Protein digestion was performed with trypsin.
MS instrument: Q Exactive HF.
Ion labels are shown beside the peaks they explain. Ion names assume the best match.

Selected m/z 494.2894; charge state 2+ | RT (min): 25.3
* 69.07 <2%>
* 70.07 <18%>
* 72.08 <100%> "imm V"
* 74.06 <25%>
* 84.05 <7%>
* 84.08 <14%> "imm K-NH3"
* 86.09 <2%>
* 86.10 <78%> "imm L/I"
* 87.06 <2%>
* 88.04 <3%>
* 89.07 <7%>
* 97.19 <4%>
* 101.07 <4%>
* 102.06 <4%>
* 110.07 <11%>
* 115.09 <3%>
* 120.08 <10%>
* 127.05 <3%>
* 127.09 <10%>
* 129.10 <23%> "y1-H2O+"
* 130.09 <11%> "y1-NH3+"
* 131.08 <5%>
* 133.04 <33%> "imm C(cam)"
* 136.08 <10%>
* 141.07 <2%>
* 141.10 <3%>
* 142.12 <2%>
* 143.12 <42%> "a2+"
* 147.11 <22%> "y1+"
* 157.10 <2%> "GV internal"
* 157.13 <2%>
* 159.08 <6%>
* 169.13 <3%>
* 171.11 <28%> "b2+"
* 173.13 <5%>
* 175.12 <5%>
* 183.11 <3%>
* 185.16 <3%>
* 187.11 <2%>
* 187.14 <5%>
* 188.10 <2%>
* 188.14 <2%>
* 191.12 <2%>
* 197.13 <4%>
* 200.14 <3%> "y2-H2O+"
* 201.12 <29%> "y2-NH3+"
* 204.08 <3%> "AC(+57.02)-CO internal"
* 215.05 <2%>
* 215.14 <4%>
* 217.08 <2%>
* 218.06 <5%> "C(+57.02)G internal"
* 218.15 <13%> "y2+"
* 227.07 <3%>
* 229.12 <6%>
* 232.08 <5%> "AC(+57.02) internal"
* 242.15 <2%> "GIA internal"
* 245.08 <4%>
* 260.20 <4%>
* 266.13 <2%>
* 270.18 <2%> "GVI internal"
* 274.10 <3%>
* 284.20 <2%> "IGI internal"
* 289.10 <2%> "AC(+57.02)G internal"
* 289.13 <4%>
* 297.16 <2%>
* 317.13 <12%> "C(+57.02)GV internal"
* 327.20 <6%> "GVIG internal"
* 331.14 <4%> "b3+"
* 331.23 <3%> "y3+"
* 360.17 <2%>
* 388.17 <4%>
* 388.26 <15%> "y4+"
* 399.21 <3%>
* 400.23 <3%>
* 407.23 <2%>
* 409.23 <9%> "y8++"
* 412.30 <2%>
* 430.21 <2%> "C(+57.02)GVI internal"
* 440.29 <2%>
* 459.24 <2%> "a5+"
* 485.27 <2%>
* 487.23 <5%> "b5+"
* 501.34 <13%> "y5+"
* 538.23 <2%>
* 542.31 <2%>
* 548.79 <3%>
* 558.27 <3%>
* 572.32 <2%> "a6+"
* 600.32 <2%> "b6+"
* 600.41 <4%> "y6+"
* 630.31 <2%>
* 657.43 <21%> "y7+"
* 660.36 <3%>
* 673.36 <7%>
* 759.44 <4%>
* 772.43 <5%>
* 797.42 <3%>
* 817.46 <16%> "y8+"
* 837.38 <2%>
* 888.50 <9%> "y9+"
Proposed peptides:
- VAC(+57.02)GVIGIAK (99%)
Precursor error: +6.0 ppm; Share of listed intensity explained: 67%; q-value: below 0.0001; Order taken from the database: none